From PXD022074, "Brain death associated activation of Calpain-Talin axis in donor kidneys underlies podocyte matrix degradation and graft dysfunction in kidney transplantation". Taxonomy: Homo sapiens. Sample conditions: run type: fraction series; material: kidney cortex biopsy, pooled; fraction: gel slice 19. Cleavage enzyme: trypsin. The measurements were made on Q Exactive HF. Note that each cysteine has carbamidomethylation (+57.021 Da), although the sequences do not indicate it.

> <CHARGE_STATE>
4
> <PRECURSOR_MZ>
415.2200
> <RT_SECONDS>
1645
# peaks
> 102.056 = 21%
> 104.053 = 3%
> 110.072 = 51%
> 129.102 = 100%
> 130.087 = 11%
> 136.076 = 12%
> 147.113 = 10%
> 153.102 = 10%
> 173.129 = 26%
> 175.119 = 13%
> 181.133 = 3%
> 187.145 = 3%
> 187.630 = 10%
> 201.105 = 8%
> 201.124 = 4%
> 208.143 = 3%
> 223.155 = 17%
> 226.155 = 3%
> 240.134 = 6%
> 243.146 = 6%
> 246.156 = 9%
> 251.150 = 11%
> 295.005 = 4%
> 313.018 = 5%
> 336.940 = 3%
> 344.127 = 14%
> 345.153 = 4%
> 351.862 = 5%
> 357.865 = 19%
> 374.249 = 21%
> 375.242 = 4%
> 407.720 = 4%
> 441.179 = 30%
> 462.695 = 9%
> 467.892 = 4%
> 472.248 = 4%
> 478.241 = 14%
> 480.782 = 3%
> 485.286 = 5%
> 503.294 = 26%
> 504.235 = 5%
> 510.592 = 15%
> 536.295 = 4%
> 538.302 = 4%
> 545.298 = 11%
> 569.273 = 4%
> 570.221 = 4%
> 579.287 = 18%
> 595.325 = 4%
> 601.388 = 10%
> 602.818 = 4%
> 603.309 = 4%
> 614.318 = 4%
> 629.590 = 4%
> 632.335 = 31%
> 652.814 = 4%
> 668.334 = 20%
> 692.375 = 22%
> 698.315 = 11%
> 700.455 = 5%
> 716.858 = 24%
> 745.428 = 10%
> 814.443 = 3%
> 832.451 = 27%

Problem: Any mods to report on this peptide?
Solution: No modifications to list.

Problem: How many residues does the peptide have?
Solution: 14 residues long.

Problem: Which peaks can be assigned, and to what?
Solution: 147.113 [y(1)] | 374.249 [y(3)] | 187.630 [y(3)++] | 503.294 [y(4)] | 632.335 [y(5)] | 745.428 [y(6)] | 832.451 [y(7)] | 480.782 [y(8)++] | 545.298 [y(9)++] | 602.818 [y(10)++] | 668.334 [y(11)++] | 716.858 [y(12)++] | 478.241 [y(12)+++] | 510.592 [y(13)+++] | 226.155 [b(2)] | 569.273 [b(5)] | 698.315 [b(6)] | 129.102 [y(1)-H2O] | 130.087 [y(1)-NH3] | 485.286 [y(4)-H2O] | 243.146 [y(4)-H2O++] | 614.318 [y(5)-H2O] | 814.443 [y(7)-H2O] | 407.720 [y(7)-H2O++] | 536.295 [y(9)-H2O++] | 208.143 [b(2)-H2O] | 153.102 [b(3)-H2O++] | 344.127 [internal PMD] | 441.179 [internal PPMD] | 570.221 [internal PPMDE] | 102.056 [Imm-E] | 104.053 [Imm-M]

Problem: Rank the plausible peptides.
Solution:
* KPPMDEKSLEEARK 99%

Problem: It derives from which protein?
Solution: Glutathione S-transferase A1 (GSTA1, P08263), residues 205 to 218; it is shared, with other genes numbering 1.